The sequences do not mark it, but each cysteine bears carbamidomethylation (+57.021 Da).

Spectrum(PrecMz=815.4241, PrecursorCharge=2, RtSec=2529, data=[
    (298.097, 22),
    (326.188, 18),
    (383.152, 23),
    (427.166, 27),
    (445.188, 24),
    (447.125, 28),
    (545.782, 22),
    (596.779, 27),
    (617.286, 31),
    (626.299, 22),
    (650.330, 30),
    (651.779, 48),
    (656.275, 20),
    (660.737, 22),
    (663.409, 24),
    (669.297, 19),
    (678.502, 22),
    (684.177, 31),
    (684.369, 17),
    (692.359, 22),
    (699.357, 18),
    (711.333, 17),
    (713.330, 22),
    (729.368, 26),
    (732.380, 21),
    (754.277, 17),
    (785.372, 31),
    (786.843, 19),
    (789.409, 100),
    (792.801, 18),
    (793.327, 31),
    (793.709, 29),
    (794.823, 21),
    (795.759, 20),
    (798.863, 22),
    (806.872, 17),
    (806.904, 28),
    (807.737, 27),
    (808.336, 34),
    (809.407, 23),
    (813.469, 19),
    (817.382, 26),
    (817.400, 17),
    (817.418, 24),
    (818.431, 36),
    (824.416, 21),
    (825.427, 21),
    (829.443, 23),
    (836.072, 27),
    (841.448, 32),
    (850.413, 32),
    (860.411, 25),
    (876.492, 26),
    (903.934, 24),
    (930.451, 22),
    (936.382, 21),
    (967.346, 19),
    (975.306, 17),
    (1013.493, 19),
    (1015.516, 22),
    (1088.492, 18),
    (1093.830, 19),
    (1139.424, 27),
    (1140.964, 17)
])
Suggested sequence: no reliable match

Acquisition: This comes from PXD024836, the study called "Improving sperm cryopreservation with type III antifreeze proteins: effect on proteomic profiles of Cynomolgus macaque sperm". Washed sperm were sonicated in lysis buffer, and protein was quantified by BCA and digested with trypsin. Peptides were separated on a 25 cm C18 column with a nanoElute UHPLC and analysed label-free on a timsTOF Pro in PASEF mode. Recorded for this sample: organism: Macaca fascicularis; material: sperm. The proteins were cleaved with trypsin. Spectrometer: timsTOF Pro.